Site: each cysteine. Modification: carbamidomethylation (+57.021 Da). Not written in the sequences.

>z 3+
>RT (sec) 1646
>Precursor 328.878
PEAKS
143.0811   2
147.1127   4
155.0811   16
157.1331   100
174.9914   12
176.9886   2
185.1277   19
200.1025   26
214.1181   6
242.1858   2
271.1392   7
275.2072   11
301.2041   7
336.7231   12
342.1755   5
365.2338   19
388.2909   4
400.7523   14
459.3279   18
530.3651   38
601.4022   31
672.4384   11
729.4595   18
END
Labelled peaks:
143.0811,AA internal
147.1127,y1
157.1331,a2
185.1277,b2
200.1025,AGA internal
214.1181,AAA internal
242.1858,LK internal
271.1392,AGAA internal
275.2072,y2
301.2041,y6^2
336.7231,y7^2
365.2338,y8^2
388.2909,y3
400.7523,y9^2
459.3279,y4
530.3651,y5
601.4022,y6
672.4384,y7
729.4595,y8
Leading candidate: AIAGAAAALKK
Assignment confidence: very high, 99%
Competing matches: nothing close
Elemental formula: C44H81N13O12 | Calculated monoisotopic mass: 983.6128 Da | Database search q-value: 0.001 | Residues the ladder does not order: A1-I2

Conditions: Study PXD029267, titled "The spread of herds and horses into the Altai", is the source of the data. Conditions of this sample: organism: Homo sapiens; material: dental calculus (ancient). The digest was prepared with trypsin. Acquired on Q Exactive HF.